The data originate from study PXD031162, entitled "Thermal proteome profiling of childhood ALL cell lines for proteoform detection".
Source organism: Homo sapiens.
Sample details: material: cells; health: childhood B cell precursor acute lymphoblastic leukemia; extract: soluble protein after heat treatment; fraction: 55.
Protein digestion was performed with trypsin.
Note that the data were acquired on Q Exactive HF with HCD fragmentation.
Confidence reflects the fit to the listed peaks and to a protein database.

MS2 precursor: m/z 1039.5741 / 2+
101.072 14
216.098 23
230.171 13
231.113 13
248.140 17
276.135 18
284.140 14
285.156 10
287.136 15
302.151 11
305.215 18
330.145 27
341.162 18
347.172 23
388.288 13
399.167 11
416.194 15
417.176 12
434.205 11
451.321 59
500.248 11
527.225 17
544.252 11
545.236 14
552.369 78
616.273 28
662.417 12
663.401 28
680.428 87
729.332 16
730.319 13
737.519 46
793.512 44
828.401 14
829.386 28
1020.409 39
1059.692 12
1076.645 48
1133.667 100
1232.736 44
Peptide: QFASQANVVGPWIQTK[TMTpro] (99%)
Formula: C89[13C]7H149N23[15N]2O26; Monoisotopic mass: 2077.1281 Da; Matched intensity: 82%; Bonds covered: 10 of 15; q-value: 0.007; Protein match: Alpha-actinin-4 (ACTN4, O43707); Protein positions: 653-668; Observed mass: 2077.134 Da
Ion assignments:
m/z 451.321: y1
m/z 552.369: y2
m/z 680.428: y3
m/z 793.512: y4
m/z 1076.645: y6
m/z 1133.667: y7
m/z 1232.736: y8
m/z 276.135: b2
m/z 347.172: b3
m/z 434.205: b4
m/z 662.417: y3-H2O
m/z 663.401: y3-NH3
m/z 330.145: b3-NH3
m/z 416.194: b4-H2O
m/z 417.176: b4-NH3
m/z 544.252: b5-H2O
m/z 545.236: b5-NH3
m/z 616.273: b6-NH3
m/z 729.332: b7-H2O
m/z 730.319: b7-NH3
m/z 828.401: b8-H2O
m/z 829.386: b8-NH3
m/z 101.072: a1
m/z 248.140: a2
m/z 216.098: internal SQ
m/z 284.140: internal PW
m/z 285.156: internal ANV
m/z 287.136: internal ASQ
m/z 341.162: internal GPW
m/z 305.215: whole tag